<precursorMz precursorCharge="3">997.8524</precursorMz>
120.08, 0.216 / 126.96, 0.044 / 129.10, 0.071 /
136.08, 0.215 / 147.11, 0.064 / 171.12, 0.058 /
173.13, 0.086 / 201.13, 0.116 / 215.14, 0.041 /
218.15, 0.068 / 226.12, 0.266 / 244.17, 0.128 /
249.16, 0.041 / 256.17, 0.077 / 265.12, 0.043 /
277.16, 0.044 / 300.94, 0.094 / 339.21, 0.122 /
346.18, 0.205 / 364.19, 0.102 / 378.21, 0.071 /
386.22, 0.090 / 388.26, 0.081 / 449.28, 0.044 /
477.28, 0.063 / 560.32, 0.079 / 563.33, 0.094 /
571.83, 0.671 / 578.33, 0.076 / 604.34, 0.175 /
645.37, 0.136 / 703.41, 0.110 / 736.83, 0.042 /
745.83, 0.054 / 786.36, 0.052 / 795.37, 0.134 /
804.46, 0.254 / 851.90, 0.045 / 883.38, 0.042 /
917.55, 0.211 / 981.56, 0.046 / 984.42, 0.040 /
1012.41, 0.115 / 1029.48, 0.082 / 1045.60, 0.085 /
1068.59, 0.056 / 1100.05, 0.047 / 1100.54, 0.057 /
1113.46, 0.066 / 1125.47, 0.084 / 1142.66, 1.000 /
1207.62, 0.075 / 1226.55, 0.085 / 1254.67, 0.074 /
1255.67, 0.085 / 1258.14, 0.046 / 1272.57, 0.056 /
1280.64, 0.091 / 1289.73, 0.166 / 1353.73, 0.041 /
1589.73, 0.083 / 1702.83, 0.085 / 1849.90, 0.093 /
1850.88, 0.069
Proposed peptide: VTYLTPNEHEFEELFPQLTVSEGLAK
Reliability: 0.99
Mods: none
Monoisotopic mass: 2990.4913 Da
Mass error: +14.7 ppm
Backbone bonds with an ion: 15 of 25
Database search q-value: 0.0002
Species: Carnobacterium maltaromaticum
Neutral mass: 2990.535 Da
Marked peaks:
* 120.08 = imm(F)
* 129.10 = y1-H2O+
* 136.08 = imm(Y)
* 147.11 = y1+
* 171.12 = internal GL
* 173.13 = a2+
* 201.13 = b2+
* 215.14 = internal LT
* 218.15 = y2+
* 226.12 = internal PQ
* 249.16 = internal YL-CO
* 265.12 = internal TY
* 277.16 = internal YL
* 339.21 = internal PQL
* 346.18 = b3-H2O+
* 364.19 = b3+
* 378.21 = internal TYL
* 388.26 = y4+
* 449.28 = a4+
* 477.28 = b4+
* 560.32 = b5-H2O+
* 563.33 = y11-NH3++
* 571.83 = y11++
* 578.33 = b5+
* 604.34 = y6+
* 645.37 = y12++
* 703.41 = y7+
* 786.36 = b13-H2O++
* 795.37 = b13++
* 804.46 = y8+
* 851.90 = b14++
* 917.55 = y9+
* 1029.48 = b17-NH3++
* 1045.60 = y10+
* 1142.66 = y11+
* 1207.62 = y21++
* 1258.14 = y22++
* 1289.73 = y12+
* 1589.73 = b13+
* 1702.83 = b14+
* 1849.90 = b15+

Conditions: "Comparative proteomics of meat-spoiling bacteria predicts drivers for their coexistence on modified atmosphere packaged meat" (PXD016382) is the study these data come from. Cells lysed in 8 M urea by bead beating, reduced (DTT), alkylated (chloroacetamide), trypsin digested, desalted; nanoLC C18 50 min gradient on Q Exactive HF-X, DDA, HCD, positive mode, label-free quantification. Experimental condition: material: bacterial cells; medium: meat simulation medium; time: exponential growth phase. Protein cleavage by trypsin. Measured on Q Exactive HF-X (HCD).